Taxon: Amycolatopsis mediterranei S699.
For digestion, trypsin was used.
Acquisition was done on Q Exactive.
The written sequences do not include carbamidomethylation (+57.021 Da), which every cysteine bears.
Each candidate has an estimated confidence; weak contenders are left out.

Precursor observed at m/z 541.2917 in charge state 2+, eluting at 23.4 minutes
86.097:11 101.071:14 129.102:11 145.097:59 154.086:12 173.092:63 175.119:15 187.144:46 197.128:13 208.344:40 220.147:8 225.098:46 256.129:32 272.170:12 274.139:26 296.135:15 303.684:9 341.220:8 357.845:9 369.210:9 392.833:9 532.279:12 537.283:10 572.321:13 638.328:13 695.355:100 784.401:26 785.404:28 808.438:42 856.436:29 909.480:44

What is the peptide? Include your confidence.
TATLGTTSTTK
Match confidence: 99%

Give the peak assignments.
86.10 imm(L/I), 129.10 y1-H2O, 145.10 a2, 173.09 b2, 256.13 b3-H2O, 274.14 b3, 369.21 b4-H2O, 532.28 parent-H2O^2, 537.28 y5, 638.33 y6, 695.36 y7, 808.44 y8, 909.48 y9

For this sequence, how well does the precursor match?
Error +2.4 ppm vs. calculated m/z 541.2904.

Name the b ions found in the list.
b2 and b3.

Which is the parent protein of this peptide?
Threonine synthase (RAM_34305, A0A9R0P324), residues 2 to 12.

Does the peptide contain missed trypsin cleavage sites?
No missed sites.